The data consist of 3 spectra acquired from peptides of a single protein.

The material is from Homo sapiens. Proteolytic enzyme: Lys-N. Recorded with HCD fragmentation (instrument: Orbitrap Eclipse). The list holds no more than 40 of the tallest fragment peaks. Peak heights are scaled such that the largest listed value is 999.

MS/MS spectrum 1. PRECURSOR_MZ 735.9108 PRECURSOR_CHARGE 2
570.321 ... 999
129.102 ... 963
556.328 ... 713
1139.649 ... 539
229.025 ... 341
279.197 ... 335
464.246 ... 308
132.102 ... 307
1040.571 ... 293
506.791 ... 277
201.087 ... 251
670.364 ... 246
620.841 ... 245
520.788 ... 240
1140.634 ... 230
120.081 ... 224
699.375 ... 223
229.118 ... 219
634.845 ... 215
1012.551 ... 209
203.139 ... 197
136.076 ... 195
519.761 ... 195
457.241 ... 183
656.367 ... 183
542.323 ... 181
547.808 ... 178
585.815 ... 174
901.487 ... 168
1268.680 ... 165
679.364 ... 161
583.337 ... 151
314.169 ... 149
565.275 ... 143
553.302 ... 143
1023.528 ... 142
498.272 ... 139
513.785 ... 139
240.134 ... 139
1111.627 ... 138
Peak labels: 132.102: y(1); 203.139: y(2); 901.487: y(8); 457.241: b(4); 570.321: b(5); 464.246: b(8)++; 1040.571: b(9); 520.788: b(9)++; 1139.649: b(10); 1268.680: b(11); 634.845: b(11)++; 670.364: b(12)++; 314.169: y(3)-H2O; 240.134: b(2)-NH3; 553.302: b(5)-NH3; 1023.528: b(9)-NH3; 201.087: EA internal; 229.118: DL internal
Best candidate: KQEALKNDLVEAL
Assignment confidence: 99%

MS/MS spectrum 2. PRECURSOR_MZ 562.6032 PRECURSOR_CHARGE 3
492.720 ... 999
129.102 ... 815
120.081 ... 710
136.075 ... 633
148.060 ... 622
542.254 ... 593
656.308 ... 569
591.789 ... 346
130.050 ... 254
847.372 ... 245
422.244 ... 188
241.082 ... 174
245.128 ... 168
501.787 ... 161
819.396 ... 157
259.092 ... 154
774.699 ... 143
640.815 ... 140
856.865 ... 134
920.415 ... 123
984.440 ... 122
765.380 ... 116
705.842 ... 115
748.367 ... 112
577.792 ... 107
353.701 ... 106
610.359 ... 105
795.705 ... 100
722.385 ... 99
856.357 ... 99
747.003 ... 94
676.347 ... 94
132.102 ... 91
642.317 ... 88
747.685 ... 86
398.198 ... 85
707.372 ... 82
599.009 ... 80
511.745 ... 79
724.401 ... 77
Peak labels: 148.060: y(1); 577.792: y(10)++; 847.372: b(7); 984.440: b(8); 492.720: b(8)++; 542.254: b(9)++; 591.789: b(10)++; 656.308: b(11)++; 705.842: b(12)++; 130.050: y(1)-H2O; 259.092: y(2)-NH3
Best candidate: KGC[Carbamidomethyl]WDSIHVVEVQE
Assignment confidence: 99%

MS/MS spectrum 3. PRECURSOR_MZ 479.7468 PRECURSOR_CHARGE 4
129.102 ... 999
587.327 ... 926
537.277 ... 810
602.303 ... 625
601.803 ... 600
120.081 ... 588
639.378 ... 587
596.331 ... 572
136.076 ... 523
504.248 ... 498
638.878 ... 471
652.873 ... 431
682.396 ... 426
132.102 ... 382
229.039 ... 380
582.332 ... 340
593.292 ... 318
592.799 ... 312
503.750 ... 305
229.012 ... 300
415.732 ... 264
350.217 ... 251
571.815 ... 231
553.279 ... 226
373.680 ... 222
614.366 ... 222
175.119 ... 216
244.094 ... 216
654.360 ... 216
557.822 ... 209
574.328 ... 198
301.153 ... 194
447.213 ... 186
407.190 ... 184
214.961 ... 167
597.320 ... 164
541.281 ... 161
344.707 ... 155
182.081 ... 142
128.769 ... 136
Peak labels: 175.119: y(1); 350.217: y(6)++; 415.732: y(7)++; 537.277: y(10)++; 601.803: y(11)++; 407.190: b(3); 504.248: b(4); 301.153: b(5)++; 682.396: y(6)-NH3; 592.799: y(11)-H2O++; 593.292: y(11)-NH3++; 244.094: DGA internal; 136.076: imm Y; 602.303: y(11)++ isotope
Best candidate: KYDPPLEDGAMPSARLR
Assignment confidence: 99%

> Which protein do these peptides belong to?
F-actin-capping protein subunit beta (CAPZB, P47756).

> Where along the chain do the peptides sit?
KYDPPLEDGAMPSARLR (78-94), KGCWDSIHVVEVQE (145-158), KQEALKNDLVEAL (254-266).

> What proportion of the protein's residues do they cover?
44 of 272 amino acid residues (16%).